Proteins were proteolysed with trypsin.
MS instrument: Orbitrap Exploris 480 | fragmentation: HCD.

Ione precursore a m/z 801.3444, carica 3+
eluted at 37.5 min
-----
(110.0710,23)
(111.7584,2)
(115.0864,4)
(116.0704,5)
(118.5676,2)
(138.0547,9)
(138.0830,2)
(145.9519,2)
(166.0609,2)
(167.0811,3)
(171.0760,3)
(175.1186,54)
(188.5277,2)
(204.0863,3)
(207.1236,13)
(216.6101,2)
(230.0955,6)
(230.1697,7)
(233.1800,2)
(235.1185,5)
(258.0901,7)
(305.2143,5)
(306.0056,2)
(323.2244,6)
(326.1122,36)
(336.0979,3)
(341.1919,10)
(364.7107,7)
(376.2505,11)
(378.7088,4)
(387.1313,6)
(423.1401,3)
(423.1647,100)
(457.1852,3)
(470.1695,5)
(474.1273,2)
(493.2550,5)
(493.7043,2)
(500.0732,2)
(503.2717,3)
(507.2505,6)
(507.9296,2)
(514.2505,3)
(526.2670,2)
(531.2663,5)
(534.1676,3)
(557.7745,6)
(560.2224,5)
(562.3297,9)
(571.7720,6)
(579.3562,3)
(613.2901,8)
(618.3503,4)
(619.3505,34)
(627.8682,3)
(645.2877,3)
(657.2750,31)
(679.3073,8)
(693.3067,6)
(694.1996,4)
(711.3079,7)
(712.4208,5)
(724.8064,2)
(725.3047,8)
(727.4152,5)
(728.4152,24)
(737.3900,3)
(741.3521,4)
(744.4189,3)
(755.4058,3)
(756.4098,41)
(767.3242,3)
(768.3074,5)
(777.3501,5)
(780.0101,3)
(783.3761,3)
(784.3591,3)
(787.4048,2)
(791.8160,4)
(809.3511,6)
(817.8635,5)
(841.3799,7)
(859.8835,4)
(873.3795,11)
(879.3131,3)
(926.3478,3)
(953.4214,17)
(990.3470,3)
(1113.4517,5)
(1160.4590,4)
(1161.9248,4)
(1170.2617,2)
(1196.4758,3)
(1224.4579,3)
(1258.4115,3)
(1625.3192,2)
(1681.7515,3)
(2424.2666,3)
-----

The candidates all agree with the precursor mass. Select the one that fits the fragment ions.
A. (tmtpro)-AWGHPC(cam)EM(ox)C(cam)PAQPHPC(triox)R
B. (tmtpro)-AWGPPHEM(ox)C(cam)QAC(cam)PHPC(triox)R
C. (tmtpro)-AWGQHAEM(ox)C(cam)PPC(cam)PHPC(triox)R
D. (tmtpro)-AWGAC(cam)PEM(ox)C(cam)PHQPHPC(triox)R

The peptide is (tmtpro)-AWGHPC(cam)EM(ox)C(cam)PAQPHPC(triox)R (A). Matched b and y ions stand at 18 for A, 9 for B, 9 for C and 10 for D.

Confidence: 0.90
What each peak is:
y1 +R 175.12
y2 +C(triox) 326.11
y3 +P 423.16
y4 +H 560.22
y5 +P 657.28
y8 +PAQ 953.42
y9 +C(cam) 1113.45
b1 +(tmtpro)-A 376.25
b2 +W 562.33
b3 +G 619.35
b4 +H 756.41
b4^2 378.71
b6^2 +PC(cam) 507.25
b7^2 +E 571.77
b8^2 +M(ox) 645.29
b9^2 +C(cam) 725.30
b11^2 +PA 809.35
b12^2 +Q 873.38
y6-NH3 768.31
b12-CH4SO 1681.75
a4 728.42
p-CH4SO^3 780.01
internal-HP-CO 207.12
internal-PC(cam)-CO 230.10
internal-HP 235.12
internal-PC(cam) 258.09
internal-PC(cam)E 387.13
internal-C(cam)PAQ 457.19
internal-PAQPH 531.27
internal-PC(cam)EM(ox) 534.17
internal-PC(cam)EM(ox)C(cam) 694.20
imm(H) 110.07
whole tag 305.21